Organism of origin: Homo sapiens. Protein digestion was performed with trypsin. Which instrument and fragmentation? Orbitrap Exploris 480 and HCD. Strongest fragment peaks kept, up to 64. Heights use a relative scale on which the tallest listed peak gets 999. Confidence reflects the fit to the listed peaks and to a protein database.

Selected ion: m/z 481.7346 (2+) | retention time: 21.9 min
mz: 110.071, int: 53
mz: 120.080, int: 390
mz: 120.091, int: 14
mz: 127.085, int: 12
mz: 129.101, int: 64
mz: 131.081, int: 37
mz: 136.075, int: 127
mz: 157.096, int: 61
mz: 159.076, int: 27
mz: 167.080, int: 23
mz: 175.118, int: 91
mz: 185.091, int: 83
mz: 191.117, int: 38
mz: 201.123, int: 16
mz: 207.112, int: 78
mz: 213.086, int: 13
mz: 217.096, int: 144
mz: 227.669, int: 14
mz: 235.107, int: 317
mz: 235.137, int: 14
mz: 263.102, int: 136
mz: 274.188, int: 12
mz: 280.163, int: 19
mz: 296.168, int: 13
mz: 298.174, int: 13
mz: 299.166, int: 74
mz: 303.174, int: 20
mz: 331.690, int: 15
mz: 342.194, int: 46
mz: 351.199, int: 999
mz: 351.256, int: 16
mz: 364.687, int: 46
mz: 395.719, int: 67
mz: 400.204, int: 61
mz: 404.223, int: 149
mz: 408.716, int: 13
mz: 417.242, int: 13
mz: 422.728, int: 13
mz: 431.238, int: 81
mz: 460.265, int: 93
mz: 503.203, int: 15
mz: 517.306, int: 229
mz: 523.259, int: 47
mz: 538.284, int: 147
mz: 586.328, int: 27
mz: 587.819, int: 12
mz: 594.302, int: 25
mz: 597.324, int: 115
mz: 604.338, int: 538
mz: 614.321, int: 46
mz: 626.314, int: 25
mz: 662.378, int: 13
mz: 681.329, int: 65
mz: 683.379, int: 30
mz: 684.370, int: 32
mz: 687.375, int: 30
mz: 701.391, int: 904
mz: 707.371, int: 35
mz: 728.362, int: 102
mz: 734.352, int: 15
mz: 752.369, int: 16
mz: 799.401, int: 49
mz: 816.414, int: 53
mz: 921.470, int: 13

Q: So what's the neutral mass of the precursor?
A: That works out to 961.455 Da: (m/z − 1.00728) × 2.

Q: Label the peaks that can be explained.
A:
235.11 b2
217.10 b2-H2O
136.08 immonium Y
597.32 y4
728.36 y5
460.27 y3
175.12 y1
207.11 a2
299.17 y4(2+)
400.20 y6(2+)
110.07 immonium H
799.40 y6
364.69 y5(2+)
503.20 b4
274.19 y2

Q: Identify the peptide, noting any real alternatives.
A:
- YAMHWVR: 0.99

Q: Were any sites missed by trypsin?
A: None present.

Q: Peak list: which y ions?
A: y1, y2, y3, y4, y5 and y6.